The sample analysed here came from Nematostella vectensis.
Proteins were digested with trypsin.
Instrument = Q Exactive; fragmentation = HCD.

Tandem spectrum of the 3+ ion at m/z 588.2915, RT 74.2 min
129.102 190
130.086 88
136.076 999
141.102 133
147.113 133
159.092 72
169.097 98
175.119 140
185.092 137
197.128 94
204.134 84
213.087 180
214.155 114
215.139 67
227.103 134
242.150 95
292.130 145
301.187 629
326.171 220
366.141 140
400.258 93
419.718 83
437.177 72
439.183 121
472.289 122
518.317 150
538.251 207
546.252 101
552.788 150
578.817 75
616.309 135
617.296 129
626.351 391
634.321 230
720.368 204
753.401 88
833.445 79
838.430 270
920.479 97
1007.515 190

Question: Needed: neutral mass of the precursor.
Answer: Computed: 1761.853 Da. Method: (m/z − 1.00728) × 3.

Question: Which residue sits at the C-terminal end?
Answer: K = lysine.

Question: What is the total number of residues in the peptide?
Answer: 16 residues.

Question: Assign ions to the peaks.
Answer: 147.113 (y1 +K), 204.134 (y2 +G), 301.187 (y3 +P), 400.258 (y4 +V), 626.351 (y6 +PE), 838.430 (y8 +PD), 419.718 (y8 2+), 242.150 (b2 +QI), 634.321 (b6), 129.102 (y1-H2O), 130.086 (y1-NH3), 326.171 (b3-NH3), 546.252 (b5-NH3), 616.309 (b6-H2O), 617.296 (b6-NH3), 214.155 (a2), 185.092 (PD-CO internal), 197.128 (VP internal), 213.087 (PD internal), 215.139 (IT internal), 227.103 (PE internal), 292.130 (YQ internal), 439.183 (PDPE internal), 538.251 (PDPEV internal), 136.076 (imm Y)

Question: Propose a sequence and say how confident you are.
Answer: QITGYAYQPDPEVPGK
Assignment confidence: 99%

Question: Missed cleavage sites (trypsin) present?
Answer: The peptide contains none.

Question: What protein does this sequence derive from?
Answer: Lipocalin/cytosolic fatty-acid binding domain-containing protein (NEMVEDRAFT_v1g170611, A7SH61), residues 83 to 98.

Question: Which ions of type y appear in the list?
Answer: y1, y2, y3, y4, y6 and y8.

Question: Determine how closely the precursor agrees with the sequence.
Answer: Error in ppm: -2.7 (calculated m/z 588.2931).